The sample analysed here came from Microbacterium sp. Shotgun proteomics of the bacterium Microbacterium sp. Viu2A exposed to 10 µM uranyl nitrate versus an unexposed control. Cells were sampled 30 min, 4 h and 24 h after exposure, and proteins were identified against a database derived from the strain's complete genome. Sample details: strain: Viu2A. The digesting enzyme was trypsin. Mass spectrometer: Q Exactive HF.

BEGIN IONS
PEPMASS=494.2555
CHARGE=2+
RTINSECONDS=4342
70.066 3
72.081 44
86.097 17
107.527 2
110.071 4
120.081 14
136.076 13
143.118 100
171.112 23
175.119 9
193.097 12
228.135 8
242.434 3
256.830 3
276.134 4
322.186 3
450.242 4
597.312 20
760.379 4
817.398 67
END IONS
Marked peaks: y(1) (175.12), y(2) (322.19), y(3) (450.24), y(4) (597.31), y(5) (760.38), y(6) (817.40), b(2) (171.11), b(3) (228.14), a(2) (143.12), FQ internal (276.13), imm(V) (72.08), imm(F) (120.08), imm(Y) (136.08)
Peptide candidates:
1) AVGYFQFR (confidence 99%)
Formula: C48H66N12O11
Theoretical neutral mass: 986.4974 Da
Neutral mass: 986.496 Da
Order not shown by the fragments: A1-V2